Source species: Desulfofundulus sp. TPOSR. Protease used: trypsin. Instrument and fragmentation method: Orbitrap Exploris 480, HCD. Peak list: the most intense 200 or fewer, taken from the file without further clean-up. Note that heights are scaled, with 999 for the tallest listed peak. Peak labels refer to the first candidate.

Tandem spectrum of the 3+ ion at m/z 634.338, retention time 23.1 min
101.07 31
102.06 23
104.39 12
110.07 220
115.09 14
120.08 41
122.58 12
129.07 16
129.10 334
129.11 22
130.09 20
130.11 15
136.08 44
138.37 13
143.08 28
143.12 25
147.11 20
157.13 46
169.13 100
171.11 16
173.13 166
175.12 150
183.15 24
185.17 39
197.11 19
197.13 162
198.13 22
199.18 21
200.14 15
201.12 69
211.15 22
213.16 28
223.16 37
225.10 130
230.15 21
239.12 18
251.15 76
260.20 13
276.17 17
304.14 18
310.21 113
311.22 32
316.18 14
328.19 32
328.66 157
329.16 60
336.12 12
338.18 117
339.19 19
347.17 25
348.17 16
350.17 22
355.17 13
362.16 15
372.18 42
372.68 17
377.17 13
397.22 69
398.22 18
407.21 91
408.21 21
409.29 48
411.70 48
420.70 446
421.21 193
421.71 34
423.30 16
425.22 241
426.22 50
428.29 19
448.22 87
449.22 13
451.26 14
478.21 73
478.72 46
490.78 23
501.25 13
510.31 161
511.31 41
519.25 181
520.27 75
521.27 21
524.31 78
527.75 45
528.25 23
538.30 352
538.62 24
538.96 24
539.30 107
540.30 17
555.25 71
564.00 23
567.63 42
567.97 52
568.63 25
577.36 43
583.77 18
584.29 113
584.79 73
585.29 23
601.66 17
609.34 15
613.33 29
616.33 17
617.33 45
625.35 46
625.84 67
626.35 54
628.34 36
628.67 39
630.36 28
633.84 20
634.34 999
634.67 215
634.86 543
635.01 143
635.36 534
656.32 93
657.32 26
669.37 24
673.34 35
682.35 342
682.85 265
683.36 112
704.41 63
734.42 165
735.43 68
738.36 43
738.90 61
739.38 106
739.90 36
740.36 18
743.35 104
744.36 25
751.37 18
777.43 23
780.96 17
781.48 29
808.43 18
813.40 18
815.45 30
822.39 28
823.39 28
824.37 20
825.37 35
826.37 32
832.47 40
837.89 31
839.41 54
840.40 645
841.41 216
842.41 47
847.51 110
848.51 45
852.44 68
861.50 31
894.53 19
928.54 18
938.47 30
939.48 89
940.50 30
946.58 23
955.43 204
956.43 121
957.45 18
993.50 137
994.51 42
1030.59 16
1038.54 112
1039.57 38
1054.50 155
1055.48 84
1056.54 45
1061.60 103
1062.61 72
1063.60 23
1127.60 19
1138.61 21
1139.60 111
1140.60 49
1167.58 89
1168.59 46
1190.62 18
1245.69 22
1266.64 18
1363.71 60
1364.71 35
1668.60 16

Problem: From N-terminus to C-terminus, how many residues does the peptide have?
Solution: Residues: 18.

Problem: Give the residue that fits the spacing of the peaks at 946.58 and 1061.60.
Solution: The difference is 115.02, which corresponds to aspartate (D), residue mass 115.03.

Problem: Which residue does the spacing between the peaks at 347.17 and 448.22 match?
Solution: gap=101.05; residue=threonine (T); residue mass=101.05

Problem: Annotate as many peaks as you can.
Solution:
175.12 y1+
347.17 y3+
448.22 y4+
519.25 y5+
656.32 y6+
328.66 y6++
743.35 y7+
372.18 y7++
840.40 y8+
420.70 y8++
955.43 y9+
478.21 y9++
1054.50 y10+
527.75 y10++
1167.58 y11+
584.29 y11++
1266.64 y12+
1363.71 y13+
682.35 y13++
738.90 y14++
538.62 y15+++
567.63 y16+++
201.12 b2+
425.22 b4+
538.30 b5+
734.42 b7+
847.51 b8+
946.58 b9+
1061.60 b10+
1245.69 b12+
822.39 y8-H2O+
411.70 y8-H2O++
673.34 y13-H2O++
407.21 b4-H2O+
173.13 a2+
397.22 a4+
510.31 a5+
628.34 precursor-H2O+++
169.13 PV-CO internal
183.15 LP-CO internal
185.17 VI-CO internal
197.13 PV internal
211.15 LP internal
213.16 VI internal
223.16 HL-CO internal
225.10 SH internal
251.15 HL internal
310.21 LPV internal
338.18 LSH internal
409.29 PVIV internal
423.30 LPVI internal
451.26 LSHL internal
524.31 PVIVD internal
110.07 imm H
129.11 imm R
198.13 PV internal M+1
311.22 LPV internal M+1
329.16 y6++ M+1
372.68 y7++ M+1
408.21 b4-H2O+ M+1
421.21 y8++ M+1
421.71 y8++ M+2
426.22 b4+ M+1
449.22 y4+ M+1
478.72 y9++ M+1
511.31 a5+ M+1
528.25 y10++ M+1
538.96 y15+++ M+1
539.30 b5+ M+1
540.30 b5+ M+2
567.97 y16+++ M+1
584.79 y11++ M+1
585.29 y11++ M+2
628.67 precursor-H2O+++ M+1
657.32 y6+ M+1
682.85 y13++ M+1
683.36 y13++ M+2
735.43 b7+ M+1
841.41 y8+ M+1
842.41 y8+ M+2
848.51 b8+ M+1
956.43 y9+ M+1
1062.61 b10+ M+1
1168.59 y11+ M+1
1364.71 y13+ M+1

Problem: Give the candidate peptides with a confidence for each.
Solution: {"SLSHLPVIVDPSHATGDR": "99%"}